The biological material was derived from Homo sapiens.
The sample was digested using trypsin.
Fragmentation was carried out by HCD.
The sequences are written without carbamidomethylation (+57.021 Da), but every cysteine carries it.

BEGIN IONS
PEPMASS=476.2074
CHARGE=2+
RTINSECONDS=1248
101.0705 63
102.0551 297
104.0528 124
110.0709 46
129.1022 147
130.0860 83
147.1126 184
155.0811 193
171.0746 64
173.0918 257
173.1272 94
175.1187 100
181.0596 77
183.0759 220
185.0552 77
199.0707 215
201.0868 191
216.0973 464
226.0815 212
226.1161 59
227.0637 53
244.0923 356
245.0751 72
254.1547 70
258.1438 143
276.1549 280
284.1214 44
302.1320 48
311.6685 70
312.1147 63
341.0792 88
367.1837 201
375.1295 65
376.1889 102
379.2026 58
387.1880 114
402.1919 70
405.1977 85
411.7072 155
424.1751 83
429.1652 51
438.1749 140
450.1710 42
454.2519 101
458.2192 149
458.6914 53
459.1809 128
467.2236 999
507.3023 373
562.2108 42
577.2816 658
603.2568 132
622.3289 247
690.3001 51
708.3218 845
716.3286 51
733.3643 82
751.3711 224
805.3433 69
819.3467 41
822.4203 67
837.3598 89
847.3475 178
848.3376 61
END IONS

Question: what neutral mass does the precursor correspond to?
950.400 Da, i.e. (m/z − 1.00728) × 2.

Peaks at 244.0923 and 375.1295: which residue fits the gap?
The step is 131.0372; methionine (M) has residue mass 131.0405 and matches it.

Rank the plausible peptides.
NEMTAEEK
Confidence: secure, 99%

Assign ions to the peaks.
147.1126: y1 +K | 276.1549: y2 +E | 405.1977: y3 +E | 577.2816: y5 +TA | 708.3218: y6 +M | 837.3598: y7 +E | 244.0923: b2 +NE | 375.1295: b3 +M | 129.1022: y1-H2O | 130.0860: y1-NH3 | 258.1438: y2-H2O | 387.1880: y3-H2O | 458.2192: y4-H2O | 819.3467: y7-H2O | 226.0815: b2-H2O | 227.0637: b2-NH3 | 216.0973: a2 | 284.1214: internal-TAE-H2O | 302.1320: internal-TAE | 102.0551: imm. E | 104.0528: imm. M
Another precursor seems to contribute: EAEDGFRK [z=2] - 201.0868: b2 | 507.3023: y4 | 622.3289: y5 | 751.3711: y6 | 805.3433: b7